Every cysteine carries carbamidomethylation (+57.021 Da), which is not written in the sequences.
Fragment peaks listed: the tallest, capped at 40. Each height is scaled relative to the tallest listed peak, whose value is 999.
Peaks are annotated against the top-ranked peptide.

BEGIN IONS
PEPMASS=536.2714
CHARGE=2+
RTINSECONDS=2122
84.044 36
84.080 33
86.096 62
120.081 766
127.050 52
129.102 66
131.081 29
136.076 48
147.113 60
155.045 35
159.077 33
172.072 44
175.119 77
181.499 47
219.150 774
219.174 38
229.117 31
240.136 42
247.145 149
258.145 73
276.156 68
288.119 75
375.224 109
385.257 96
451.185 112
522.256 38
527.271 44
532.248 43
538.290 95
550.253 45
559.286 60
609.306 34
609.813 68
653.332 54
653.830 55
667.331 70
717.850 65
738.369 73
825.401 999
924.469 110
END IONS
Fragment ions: 825.401 -> y7, 219.150 -> a2, 120.081 -> imm(F), 247.145 -> b2, 451.185 -> int. SAEY, 924.469 -> y8, 375.224 -> y3, 538.290 -> y4, 288.119 -> int. SAE, 258.145 -> y2-H2O, 738.369 -> y6, 667.331 -> y5, 276.156 -> y2, 129.102 -> y1-H2O, 147.113 -> y1, 136.076 -> imm(Y), 527.271 -> prec-H2O++, 84.044 -> imm(E-H2O), 84.080 -> imm(K-NH3), 159.077 -> int. SA, 229.117 -> int. VE, 131.081 -> int. SA-CO
First choice: FVSAEYVEK [confident, 99%]
Modifications: none
Formula: C50H74N10O16
Matched intensity: 80%
Protein: Uncharacterized protein (TGME49_201140, S8F9Q8)
Organism: Toxoplasma gondii
Measured neutral mass: 1070.528 Da
Order not fixed by the main ion series: none

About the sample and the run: This sample is of Toxoplasma gondii ME49 origin. Conditions of this sample: strain: ME49; extract: in-gel tryptic digest. enzyme=trypsin. Instrument used: Orbitrap Eclipse.